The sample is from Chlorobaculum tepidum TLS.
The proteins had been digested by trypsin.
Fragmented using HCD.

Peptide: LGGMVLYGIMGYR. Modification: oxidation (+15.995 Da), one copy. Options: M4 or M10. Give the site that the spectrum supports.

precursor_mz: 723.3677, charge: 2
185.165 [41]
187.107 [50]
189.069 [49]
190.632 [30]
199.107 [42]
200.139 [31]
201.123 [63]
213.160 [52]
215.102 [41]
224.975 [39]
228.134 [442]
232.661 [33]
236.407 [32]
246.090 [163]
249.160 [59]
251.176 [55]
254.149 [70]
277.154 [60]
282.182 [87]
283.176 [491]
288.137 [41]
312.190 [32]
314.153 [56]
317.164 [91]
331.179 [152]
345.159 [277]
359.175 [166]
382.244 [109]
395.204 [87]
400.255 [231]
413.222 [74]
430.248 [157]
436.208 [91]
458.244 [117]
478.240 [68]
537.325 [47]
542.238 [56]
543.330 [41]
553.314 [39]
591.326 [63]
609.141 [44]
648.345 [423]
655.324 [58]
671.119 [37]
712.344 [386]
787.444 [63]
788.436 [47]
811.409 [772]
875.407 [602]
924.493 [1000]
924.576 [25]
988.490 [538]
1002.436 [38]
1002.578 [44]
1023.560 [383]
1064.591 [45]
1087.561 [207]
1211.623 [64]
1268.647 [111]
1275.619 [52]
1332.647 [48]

The ion evidence from y(6) at 712.344, y(7) at 875.407 and y(8) at 988.490 matches a modified M10 and not a modification on M4. The modification is located at M10, i.e. LGGMVLYGIM[Oxidation]GYR.

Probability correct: 99%
Fragment ions:
y(3): 395.204
y(4): 542.238
y(5): 655.324
y(6): 712.344
y(7): 875.407
y(8): 988.490
y(9): 1087.561
y(11): 1275.619
y(12): 1332.647
b(3): 228.134
b(4): 359.175
b(5): 458.244
y(4)-CH4SO: 478.240
y(5)-CH4SO: 591.326
y(6)-CH4SO: 648.345
y(7)-CH4SO: 811.409
y(8)-CH4SO: 924.493
y(9)-CH4SO: 1023.560
y(11)-CH4SO: 1211.623
y(12)-CH4SO: 1268.647
b(6)-H2O: 553.314
a(3): 200.139
a(4): 331.179
a(5): 430.248
internal-GGM: 246.090
internal-GMV: 288.137
internal-GGMV: 345.159